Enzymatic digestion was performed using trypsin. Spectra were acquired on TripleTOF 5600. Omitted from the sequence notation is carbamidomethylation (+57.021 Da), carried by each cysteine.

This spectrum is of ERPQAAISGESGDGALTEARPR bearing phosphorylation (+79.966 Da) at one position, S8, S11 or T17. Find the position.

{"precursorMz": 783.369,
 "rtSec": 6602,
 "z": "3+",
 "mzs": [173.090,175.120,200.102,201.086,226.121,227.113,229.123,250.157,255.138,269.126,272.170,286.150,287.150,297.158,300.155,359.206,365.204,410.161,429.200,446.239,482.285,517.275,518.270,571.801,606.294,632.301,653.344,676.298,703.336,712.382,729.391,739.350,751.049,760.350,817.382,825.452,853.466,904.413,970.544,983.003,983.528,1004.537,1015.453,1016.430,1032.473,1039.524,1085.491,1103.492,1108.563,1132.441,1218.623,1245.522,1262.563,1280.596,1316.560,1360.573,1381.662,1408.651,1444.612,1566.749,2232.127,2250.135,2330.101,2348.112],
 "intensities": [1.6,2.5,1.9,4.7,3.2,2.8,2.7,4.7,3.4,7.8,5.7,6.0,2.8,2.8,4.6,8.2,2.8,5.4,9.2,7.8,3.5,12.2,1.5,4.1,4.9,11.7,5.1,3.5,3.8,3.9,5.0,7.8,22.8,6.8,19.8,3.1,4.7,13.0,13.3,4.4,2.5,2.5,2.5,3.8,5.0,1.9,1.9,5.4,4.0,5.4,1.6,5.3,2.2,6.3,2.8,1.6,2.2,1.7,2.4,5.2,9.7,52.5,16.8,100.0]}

A modification at S11 accounts for b8 at 853.466 and b10 at 1039.524, whereas one at S8 does not. On the basis of y11 2+ at 571.801, y6 at 729.391 and y9 at 970.544, the site that fits is S11, not T17. Result: site S11, ERPQAAISGES(+79.97)GDGALTEARPR.

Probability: 98%
Fragment ions:
- prec, 2348.112
- y9, 970.544
- b2-NH3, 269.126
- b13-H3PO4, 1280.596
- b2, 286.150
- y2, 272.170
- b12-H2O, 1245.522
- b6, 653.344
- y6, 729.391
- b8, 853.466
- y4 2+, 250.157
- y20-H3PO4 2+, 983.003
- y11 2+, 571.801
- y6-NH3, 712.382
- y4-NH3, 482.285
- y7-NH3, 825.452
- y6 2+, 365.204
- y1, 175.120
- b10, 1039.524
- b15-H3PO4, 1408.651
- b13-H2O, 1360.573